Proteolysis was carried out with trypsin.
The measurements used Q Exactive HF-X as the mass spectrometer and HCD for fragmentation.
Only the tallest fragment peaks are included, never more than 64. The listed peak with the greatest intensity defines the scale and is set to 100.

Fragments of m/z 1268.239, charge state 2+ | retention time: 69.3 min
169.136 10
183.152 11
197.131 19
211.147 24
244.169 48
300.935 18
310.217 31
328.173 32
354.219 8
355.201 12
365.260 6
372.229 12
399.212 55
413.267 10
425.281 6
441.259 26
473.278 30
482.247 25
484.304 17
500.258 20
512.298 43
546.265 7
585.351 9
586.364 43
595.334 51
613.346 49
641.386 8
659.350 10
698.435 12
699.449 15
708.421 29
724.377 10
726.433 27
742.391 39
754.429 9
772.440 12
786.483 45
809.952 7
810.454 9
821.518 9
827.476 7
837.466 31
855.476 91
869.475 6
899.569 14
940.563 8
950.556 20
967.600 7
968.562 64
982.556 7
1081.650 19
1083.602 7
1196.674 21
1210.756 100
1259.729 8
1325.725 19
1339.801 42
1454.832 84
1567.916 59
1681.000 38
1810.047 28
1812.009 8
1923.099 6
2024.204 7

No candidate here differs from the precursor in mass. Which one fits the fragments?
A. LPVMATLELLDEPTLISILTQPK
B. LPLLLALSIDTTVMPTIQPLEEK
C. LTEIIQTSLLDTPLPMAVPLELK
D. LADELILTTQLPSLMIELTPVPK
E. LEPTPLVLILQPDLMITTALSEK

Choose A, LPVMATLELLDEPTLISILTQPK. Counting the matched b and y ions gives 24 for A, 1 for B, 1 for C, 1 for D and 0 for E.

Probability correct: 99%
Peak assignments: {"169.136": "internal-PV-CO", "183.152": "a2", "197.131": "internal-PV", "211.147": "b2", "244.169": "y2", "310.217": "b3", "328.173": "internal-PVM", "354.219": "y3-H2O", "355.201": "y3-NH3", "372.229": "y3", "399.212": "internal-PVMA", "413.267": "a4", "425.281": "internal-PTLI", "441.259": "b4", "473.278": "y4", "484.304": "a5", "500.258": "internal-PVMAT", "512.298": "b5", "585.351": "a6", "586.364": "y5", "595.334": "b6-H2O", "613.346": "b6", "698.435": "a7", "699.449": "y6", "708.421": "b7-H2O", "726.433": "b7", "786.483": "y7", "827.476": "a8", "837.466": "b8-H2O", "855.476": "b8", "899.569": "y8", "940.563": "a9", "950.556": "b9-H2O", "968.562": "b9", "1081.650": "b10", "1196.674": "b11", "1210.756": "y11", "1259.729": "parent-NH3 2+", "1325.725": "b12", "1339.801": "y12", "1454.832": "y13", "1567.916": "y14", "1681.000": "y15", "1810.047": "y16"}